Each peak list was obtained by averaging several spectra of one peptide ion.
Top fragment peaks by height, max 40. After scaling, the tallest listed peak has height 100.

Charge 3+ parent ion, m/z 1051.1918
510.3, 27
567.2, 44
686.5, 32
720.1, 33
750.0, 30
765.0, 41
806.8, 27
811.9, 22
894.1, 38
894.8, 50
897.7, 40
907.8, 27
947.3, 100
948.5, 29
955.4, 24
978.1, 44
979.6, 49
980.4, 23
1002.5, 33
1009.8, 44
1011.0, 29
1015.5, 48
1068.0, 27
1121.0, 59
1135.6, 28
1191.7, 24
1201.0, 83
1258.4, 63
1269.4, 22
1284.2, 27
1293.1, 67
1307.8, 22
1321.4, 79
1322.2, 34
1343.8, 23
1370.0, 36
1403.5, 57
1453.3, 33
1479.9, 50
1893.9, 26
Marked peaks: y5 = 567.2; y11 = 1258.4; y17^2 = 955.4; y25^2 = 1370.0; b15^2 = 897.7; b16 +V = 1893.9; b16^2 = 947.3; b19^2 +SFL = 1121.0; b20^2 +C(cam) = 1201.0; b22^2 +AL = 1293.1; b23^2 +G = 1321.4; b24^2 +Y = 1403.5; b25^2 +T = 1453.3; b13-H2O^2 = 750.0; b22-H2O^2 = 1284.2; y4 or b3-H2O = 510.3
Sequence: (tmt)-ALNPGLVYDAGTDDYVSFLC(cam)ALGYTAR, probability 0.60

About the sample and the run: Sample from Zea mays. Which fragmentation method? CID. Low-resolution MS/MS; allow 0.5 m/z on fragment masses.